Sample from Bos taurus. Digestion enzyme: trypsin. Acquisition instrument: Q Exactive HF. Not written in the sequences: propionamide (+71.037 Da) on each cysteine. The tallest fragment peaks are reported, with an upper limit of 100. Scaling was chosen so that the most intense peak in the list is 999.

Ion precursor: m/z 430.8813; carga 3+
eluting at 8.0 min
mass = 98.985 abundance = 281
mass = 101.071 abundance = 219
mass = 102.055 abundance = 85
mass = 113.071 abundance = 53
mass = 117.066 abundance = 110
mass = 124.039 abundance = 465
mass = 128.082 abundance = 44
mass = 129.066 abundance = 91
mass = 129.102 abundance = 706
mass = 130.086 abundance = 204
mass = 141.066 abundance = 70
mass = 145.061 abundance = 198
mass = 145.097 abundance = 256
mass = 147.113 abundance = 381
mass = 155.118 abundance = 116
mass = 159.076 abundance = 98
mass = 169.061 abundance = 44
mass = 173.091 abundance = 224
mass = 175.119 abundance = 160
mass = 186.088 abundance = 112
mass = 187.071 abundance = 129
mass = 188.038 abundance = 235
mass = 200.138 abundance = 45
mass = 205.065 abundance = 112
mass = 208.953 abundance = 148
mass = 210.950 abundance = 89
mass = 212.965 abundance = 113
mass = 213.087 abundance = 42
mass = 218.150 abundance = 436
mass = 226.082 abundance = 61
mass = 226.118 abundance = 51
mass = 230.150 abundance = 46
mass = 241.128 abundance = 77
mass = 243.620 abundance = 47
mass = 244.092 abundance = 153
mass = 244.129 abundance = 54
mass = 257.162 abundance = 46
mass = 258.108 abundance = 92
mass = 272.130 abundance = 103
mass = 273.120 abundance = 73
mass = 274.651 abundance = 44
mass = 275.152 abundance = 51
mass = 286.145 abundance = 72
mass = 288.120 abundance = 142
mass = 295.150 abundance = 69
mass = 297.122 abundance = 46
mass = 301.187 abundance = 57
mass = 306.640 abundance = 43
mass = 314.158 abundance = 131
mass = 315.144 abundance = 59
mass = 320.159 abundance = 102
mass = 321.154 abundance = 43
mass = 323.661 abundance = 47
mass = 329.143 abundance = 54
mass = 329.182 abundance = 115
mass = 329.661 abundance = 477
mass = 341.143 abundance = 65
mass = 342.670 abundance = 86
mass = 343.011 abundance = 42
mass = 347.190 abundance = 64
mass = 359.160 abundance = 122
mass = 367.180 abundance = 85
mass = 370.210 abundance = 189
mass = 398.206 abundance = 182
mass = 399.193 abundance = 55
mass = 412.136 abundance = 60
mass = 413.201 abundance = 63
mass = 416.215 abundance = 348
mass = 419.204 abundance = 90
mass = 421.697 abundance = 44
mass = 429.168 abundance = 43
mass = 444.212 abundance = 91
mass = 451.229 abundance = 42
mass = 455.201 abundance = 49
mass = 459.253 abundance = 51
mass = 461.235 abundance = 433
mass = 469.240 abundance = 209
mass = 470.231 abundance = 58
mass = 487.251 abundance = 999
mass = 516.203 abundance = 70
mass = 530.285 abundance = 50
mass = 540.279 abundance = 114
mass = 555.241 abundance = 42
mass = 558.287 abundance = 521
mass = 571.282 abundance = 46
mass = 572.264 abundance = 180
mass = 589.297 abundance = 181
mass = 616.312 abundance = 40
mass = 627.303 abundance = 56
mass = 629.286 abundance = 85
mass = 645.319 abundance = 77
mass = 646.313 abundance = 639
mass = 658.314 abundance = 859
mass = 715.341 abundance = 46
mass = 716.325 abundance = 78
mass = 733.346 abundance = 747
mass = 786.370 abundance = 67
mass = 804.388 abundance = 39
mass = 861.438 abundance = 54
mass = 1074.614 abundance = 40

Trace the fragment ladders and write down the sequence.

The neutral mass is 1289.622 Da for the 3+ precursor at m/z 430.8813.

Reading from the C-terminal end, the y series starts at water plus a proton (19.018):
y1 147.113: +128.095 = K
y2 218.150: +71.037 = A
y3 347.190: +129.040 = E
y4 461.235: +114.045 = N
y5 589.297: +128.062 = Q
y6 646.313: +57.016 = G
y7 733.346: +87.033 = S
y8 804.388: +71.042 = A
Last y -> MH+ (whole peptide): 486.24 = a stretch that the mass alone does not identify

Start at 1.007 (a proton) and follow the b series from the N-terminus:
b2 230.150: +229.143 = maybe K + T; order not shown
b3 301.187: +71.037 = A
b4 416.215: +115.028 = D
b5 487.251: +71.036 = A
b6 558.287: +71.036 = A
b7 645.319: +87.032 = S

From these steps alone: [229.143]ADAASGQNEAK.

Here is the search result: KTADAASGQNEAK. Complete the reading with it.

KT accounts for the 229.143 gap (calc. 229.143).
Its calculated mass is 1289.621 Da, and the precursor gives 1289.622.

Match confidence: 0.99
Labelled peaks: 101.071 [imm Q], 102.055 [imm E], 117.066 [internal-SG-CO], 129.102 [y1-H2O], 130.086 [y1-NH3], 141.066 [internal-AS-H2O], 145.061 [internal-SG], 145.097 [internal-TA-CO], 147.113 [y1], 159.076 [internal-AS], 173.091 [internal-TA], 186.088 [internal-GQ], 187.071 [internal-AD], 200.138 [y2-H2O], 218.150 [y2], 226.082 [internal-NE-H2O], 230.150 [b2], 244.092 [internal-NE], 244.129 [b5++], 258.108 [internal-ADA], 273.120 [internal-SGQ], 286.145 [y5-H2O++], 288.120 [internal-TAD], 295.150 [y5++], 301.187 [b3], 314.158 [b7-H2O++], 315.144 [y6-NH3++], 323.661 [y6++], 329.143 [internal-ADAA], 329.182 [y3-H2O], 342.670 [b8-H2O++], 347.190 [y3], 367.180 [y7++], 398.206 [b4-H2O], 416.215 [b4], 444.212 [y4-NH3], 459.253 [a5], 461.235 [y4], 469.240 [b5-H2O], 487.251 [b5], 540.279 [b6-H2O], 558.287 [b6], 571.282 [y5-H2O], 572.264 [y5-NH3], 589.297 [y5], 627.303 [b7-H2O], 629.286 [y6-NH3], 645.319 [b7], 646.313 [y6], 715.341 [y7-H2O], 716.325 [y7-NH3], 733.346 [y7], 786.370 [y8-H2O], 804.388 [y8]